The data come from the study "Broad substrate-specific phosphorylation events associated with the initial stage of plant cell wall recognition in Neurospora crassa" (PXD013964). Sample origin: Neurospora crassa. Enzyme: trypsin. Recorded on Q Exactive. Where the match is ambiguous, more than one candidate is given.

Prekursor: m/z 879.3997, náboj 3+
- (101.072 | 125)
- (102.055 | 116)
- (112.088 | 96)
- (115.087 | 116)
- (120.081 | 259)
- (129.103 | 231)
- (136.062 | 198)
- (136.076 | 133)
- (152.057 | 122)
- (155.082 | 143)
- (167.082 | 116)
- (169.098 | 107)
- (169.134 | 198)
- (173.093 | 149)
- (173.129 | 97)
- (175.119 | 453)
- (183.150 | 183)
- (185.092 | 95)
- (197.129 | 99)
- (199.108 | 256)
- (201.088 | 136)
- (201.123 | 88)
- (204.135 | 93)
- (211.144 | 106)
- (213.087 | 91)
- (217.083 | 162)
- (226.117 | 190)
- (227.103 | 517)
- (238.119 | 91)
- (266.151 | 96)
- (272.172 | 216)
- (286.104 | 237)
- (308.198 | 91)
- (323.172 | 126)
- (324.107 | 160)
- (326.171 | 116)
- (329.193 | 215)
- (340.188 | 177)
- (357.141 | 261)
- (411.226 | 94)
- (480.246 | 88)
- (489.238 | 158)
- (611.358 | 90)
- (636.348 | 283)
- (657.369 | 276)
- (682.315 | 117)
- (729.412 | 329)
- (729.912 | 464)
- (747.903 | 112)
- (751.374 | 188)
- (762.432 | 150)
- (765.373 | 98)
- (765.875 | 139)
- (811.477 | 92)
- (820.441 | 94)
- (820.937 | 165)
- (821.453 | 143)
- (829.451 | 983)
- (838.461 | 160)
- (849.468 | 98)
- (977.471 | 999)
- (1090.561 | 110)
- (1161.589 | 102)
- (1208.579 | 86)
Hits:
* SES[Phospho]APIDANGNPELALPEDANIYR	medium, 80%
* S[Phospho]ESAPIDANGNPELALPEDANIYR	very low, 5%
Taxon: Neurospora crassa
Neutral mass: 2635.177 Da
Fragment annotation, assuming the first: imm E (102.055); imm R-NH3 (112.088); imm Y (136.076); y1 (175.119); b2 (217.083); b3-H3PO4 (286.104); internal-PID (326.171); internal-PEL (340.188); b4-H3PO4 (357.141); internal-PELA (411.226); y8++ (489.238); y5 (636.348); y6 (751.374); y8 (977.471); y9 (1090.561); y10 (1161.589)